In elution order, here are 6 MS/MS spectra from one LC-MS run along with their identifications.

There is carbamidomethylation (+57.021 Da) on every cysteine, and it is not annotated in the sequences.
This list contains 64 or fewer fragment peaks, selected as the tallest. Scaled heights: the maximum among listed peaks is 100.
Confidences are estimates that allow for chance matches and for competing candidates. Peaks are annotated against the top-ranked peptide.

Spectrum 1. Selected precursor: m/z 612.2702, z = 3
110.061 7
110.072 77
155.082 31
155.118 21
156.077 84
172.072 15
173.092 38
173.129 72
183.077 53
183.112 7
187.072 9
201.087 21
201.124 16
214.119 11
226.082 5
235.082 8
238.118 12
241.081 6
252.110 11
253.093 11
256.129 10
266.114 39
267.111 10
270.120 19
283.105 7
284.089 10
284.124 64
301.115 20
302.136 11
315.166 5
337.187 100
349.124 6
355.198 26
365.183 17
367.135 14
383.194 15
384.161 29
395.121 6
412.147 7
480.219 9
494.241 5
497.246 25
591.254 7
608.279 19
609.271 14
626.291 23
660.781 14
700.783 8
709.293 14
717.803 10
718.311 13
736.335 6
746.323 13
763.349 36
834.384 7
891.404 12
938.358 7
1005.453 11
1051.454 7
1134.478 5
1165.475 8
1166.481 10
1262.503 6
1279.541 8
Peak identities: 110.072 immonium H, 156.077 y1, 172.072 int(NG), 173.092 a2, 173.129 int(TV-CO), 183.077 b2-H2O, 183.112 int(TV-H2O), 187.072 int(GE), 201.087 b2, 201.124 int(TV), 214.119 int(VN), 252.110 y2-H2O, 253.093 y2-NH3, 267.111 int(HE), 270.120 y2, 283.105 int(NGE-H2O), 284.124 b3-H2O, 301.115 int(NGE), 302.136 b3, 315.166 int(TVN), 367.135 y3-NH3, 383.194 b4-H2O, 384.161 y3, 480.219 y4-NH3, 497.246 y4, 608.279 y5-H2O, 609.271 y5-NH3, 626.291 y5, 660.781 y12++, 709.293 y13-NH3++, 717.803 y13++, 718.311 y13++ isotope, 746.323 y6-NH3, 763.349 y6, 834.384 y7, 891.404 y8, 1005.453 y9
Top hit: EATVNGEENGAHEINNH, confident
Modified residues: none
Formula: C73H111N25O31
Backbone bonds with an ion: 13 of 16
Source protein: F-box-like/WD repeat-containing protein TBL1Y (TBL1Y, Q9BQ87)
Protein positions: 139-155
Observed mass: 1833.789 Da
Order not fixed by the main ion series: E1-A2, G6-E8

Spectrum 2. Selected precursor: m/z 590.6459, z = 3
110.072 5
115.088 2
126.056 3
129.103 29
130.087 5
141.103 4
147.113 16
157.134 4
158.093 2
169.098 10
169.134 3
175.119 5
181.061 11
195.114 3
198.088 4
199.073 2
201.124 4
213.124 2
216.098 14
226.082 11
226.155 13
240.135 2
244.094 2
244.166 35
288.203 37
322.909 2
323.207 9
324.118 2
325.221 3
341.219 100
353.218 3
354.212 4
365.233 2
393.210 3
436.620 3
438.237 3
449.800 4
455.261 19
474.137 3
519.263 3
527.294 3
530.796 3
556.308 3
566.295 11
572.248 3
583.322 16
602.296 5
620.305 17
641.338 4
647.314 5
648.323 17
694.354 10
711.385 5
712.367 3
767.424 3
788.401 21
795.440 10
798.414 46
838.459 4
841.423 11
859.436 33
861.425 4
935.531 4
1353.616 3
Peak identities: 129.103 y1-H2O, 130.087 y1-NH3, 141.103 int(PA-CO), 147.113 y1, 169.098 int(PA), 195.114 int(PP), 198.088 int(SQ-H2O), 201.124 int(IS), 216.098 int(SQ), 226.155 y2-H2O, 240.135 int(PAA), 244.166 y2, 323.207 y3-H2O, 341.219 y3, 353.218 int(PAAI), 354.212 b4-H2O, 438.237 y4-NH3, 455.261 y4, 519.263 b5, 527.294 y10++, 556.308 b6-CH4SO, 566.295 y5-NH3, 583.322 y5, 602.296 b6-H2O, 620.305 b6, 694.354 y6-NH3, 711.385 y6, 788.401 b8, 795.440 b9-CH4SO, 798.414 y7, 841.423 b9-H2O, 859.436 b9
Top hit: KAATM[Oxidation]TPAAISQQNPPK, confident
Modified residues: oxidation on M5
Formula: C75H128N22O25S
Backbone bonds with an ion: 12 of 16
Source protein: F-box-like/WD repeat-containing protein TBL1Y (TBL1Y, Q9BQ87)
Protein positions: 120-136
Observed mass: 1768.916 Da
Order not fixed by the main ion series: K1-M5

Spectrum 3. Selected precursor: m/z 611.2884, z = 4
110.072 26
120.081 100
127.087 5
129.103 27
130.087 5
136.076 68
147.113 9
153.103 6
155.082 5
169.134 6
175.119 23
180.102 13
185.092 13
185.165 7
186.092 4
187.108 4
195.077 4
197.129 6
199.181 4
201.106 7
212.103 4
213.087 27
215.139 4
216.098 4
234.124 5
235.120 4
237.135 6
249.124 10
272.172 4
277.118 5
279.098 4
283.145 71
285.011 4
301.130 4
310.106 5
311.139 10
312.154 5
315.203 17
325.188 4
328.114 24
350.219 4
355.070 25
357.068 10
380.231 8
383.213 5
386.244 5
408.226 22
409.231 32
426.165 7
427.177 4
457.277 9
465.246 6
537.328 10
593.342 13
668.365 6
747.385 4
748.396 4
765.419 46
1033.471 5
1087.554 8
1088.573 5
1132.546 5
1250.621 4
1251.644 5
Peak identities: 110.072 immonium H, 120.081 immonium F, 136.076 immonium Y, 175.119 y1, 185.092 int(DP-CO), 213.087 int(DP), 235.120 int(HP), 279.098 int(YD), 283.145 a2, 301.130 int(HY), 311.139 b2, 312.154 int(PDV), 328.114 int(DPD), 383.213 y6++, 409.231 y3, 426.165 b3, 537.328 y4, 668.365 y5, 748.396 y6-NH3, 765.419 y6, 1087.554 y10, 1250.621 y11
Top hit: FYDPDVGNFHYGAGHPMKPHR, fairly confident
Modified residues: none
Formula: C112H152N32O29S
Backbone bonds with an ion: 9 of 20
Source protein: Histone deacetylase 3 (HDAC3, O15379)
Protein positions: 8-28
Observed mass: 2441.124 Da
Order not fixed by the main ion series: F1-Y2, P4-H10, G12-H15, P19-H20

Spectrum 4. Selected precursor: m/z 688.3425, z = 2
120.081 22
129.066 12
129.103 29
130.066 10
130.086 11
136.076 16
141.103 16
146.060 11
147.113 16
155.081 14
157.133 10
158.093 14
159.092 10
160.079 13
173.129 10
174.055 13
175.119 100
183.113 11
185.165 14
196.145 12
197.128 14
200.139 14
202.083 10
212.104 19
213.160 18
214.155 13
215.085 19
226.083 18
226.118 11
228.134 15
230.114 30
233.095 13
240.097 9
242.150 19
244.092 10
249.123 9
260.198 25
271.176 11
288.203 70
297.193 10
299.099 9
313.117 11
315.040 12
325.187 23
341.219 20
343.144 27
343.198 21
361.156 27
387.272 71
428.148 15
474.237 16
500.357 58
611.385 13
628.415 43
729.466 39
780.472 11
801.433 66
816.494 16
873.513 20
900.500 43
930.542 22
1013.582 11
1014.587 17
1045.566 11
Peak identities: 158.093 y1-NH3, 175.119 y1, 185.165 int(LV-CO), 202.083 int(NS), 212.104 int(TQ-H2O), 213.160 int(LV), 214.155 int(QL-CO), 226.083 b2-H2O, 230.114 int(TQ), 242.150 int(QL), 244.092 b2, 271.176 y2-NH3, 288.203 y2, 313.117 b3-H2O, 325.187 int(TQL-H2O), 341.219 int(QLV), 343.198 int(TQL), 387.272 y3, 500.357 y4, 611.385 y5-NH3, 628.415 y5, 729.466 y6, 816.494 y7, 873.513 y8, 930.542 y9, 1045.566 y10
Top hit: ENSN[Deamidated]GGSTQLVLR, confident
Modified residues: deamidation on N4
Formula: C55H94N18O23
Backbone bonds with an ion: 11 of 12
Observed mass: 1374.670 Da
Order not fixed by the main ion series: E1-N2

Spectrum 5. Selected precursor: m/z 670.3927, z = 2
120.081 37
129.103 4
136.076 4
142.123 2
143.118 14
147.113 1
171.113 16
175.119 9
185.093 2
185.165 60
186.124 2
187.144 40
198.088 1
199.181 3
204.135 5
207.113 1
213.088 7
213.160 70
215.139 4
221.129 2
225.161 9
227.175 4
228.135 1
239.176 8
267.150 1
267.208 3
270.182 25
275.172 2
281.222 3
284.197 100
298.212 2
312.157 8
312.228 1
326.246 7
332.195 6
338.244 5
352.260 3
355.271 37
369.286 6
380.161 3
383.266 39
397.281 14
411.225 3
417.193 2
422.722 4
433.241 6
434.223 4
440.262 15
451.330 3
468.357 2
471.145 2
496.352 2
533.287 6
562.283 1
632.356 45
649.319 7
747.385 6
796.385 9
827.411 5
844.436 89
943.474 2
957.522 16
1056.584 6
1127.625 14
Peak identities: 143.118 int(VA-CO), 171.113 int(VA), 175.119 y1, 185.093 int(PD-CO), 185.165 a2, 213.088 int(PD), 213.160 b2, 228.135 int(VQ), 270.182 int(VAV), 284.197 b3, 312.157 int(PDV), 355.271 a4, 383.266 b4, 411.225 int(PDVV), 417.193 y3-NH3, 422.722 y7++, 434.223 y3, 468.357 a5, 496.352 b5, 533.287 y4, 632.356 y5, 747.385 y6, 827.411 y7-NH3, 844.436 y7, 957.522 y8, 1056.584 y9, 1127.625 y10
Top hit: IVAVIPDVVQMR, confident
Modified residues: none
Formula: C60H106N16O16S
Backbone bonds with an ion: 9 of 11
Source protein: F-box-like/WD repeat-containing protein TBL1Y (TBL1Y, Q9BQ87)
Protein positions: 84-95
Observed mass: 1338.771 Da
Order not fixed by the main ion series: I1-V2, Q10-M11

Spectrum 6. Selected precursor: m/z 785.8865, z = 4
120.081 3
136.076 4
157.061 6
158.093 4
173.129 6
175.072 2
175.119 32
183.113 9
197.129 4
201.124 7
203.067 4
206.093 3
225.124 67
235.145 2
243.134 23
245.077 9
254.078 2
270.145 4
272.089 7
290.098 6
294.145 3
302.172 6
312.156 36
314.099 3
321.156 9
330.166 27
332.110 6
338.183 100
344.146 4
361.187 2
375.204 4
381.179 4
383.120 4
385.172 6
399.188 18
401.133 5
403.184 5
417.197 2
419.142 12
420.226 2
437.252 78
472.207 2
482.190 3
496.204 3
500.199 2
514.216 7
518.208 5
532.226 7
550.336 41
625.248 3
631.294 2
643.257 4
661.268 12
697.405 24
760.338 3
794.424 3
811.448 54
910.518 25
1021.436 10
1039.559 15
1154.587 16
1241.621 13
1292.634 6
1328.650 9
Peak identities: 120.081 immonium F, 136.076 immonium Y, 157.061 int(SS-H2O), 158.093 y1-NH3, 173.129 int(SI-CO), 175.072 int(SS), 175.119 y1, 183.113 int(SI-H2O), 201.124 int(SI), 203.067 int(SD), 245.077 int(DE), 302.172 int(SIT), 314.099 int(SDE-H2O), 321.156 y2-NH3, 332.110 int(SDE), 338.183 y2, 344.146 int(DEV), 361.187 int(VNF), 375.204 int(FIN), 417.197 int(ITSD), 420.226 y3-NH3, 437.252 y3, 550.336 y4, 697.405 y5, 794.424 y6-NH3, 811.448 y6, 910.518 y7, 1039.559 y8, 1154.587 y9, 1241.621 y10
Top hit: [Acetyl]-HFINTSSPRGEAKMSITSDEVNFLVYR, fairly confident
Modified residues: acetylation on the N-terminus
Formula: C138H214N38O44S
Backbone bonds with an ion: 10 of 26
Source protein: F-box-like/WD repeat-containing protein TBL1X (TBL1X, O60907)
Protein positions: 39-65
Observed mass: 3139.517 Da
Order not fixed by the main ion series: H1-T17

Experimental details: The sample is from Homo sapiens. Fragmentation technique: HCD.